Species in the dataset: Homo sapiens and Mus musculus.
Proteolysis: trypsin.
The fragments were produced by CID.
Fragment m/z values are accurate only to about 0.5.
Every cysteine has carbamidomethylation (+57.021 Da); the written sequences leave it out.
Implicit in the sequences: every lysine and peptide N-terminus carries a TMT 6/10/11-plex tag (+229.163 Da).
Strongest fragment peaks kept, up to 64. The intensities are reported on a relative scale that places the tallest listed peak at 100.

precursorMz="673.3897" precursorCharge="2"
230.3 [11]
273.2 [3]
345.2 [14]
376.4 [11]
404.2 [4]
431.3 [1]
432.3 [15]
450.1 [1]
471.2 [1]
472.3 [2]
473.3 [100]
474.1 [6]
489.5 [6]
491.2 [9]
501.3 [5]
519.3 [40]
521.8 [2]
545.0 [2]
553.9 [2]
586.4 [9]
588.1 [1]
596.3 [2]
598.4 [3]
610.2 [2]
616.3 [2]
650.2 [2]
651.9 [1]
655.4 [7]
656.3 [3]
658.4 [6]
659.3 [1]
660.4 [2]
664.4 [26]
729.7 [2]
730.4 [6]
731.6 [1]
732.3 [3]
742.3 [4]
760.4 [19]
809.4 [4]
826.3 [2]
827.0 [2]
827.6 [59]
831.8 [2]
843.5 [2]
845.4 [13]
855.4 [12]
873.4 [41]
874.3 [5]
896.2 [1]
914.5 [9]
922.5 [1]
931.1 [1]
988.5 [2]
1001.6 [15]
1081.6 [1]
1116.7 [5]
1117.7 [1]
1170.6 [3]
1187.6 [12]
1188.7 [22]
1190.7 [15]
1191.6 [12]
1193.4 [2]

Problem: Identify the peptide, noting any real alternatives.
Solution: DSSPGSLPK
Certainty: 99%

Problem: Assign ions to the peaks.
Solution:
| m/z | ion |
|---|---|
| 345.2 | b1 |
| 376.4 | y1 |
| 404.2 | a2 |
| 432.3 | b2 |
| 473.3 | y2 |
| 491.2 | a3 |
| 501.3 | b3-18 |
| 519.3 | b3 |
| 586.4 | y3 |
| 598.4 | b4-18 |
| 616.3 | b4 |
| 664.4 | parent-18^2 |
| 730.4 | y5 |
| 732.3 | a6 |
| 742.3 | b6-18 |
| 760.4 | b6 |
| 809.4 | y6-18 |
| 827.6 | y6 |
| 855.4 | b7-18 |
| 873.4 | b7 |
| 874.3 | b7 isotope |
| 914.5 | y7 |
| 1001.6 | y8 |

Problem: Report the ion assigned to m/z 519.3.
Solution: The ion observed at m/z 519.3 is b3. It represents the first 3 residues (DSS), charge 1+.

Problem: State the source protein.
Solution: Probable ATP-dependent RNA helicase DDX20 (Ddx20, Q9JJY4, Mus musculus), residues 567 to 575.

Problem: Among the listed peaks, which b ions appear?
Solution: b1, b2, b3, b4, b6 and b7.

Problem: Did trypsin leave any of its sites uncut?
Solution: No.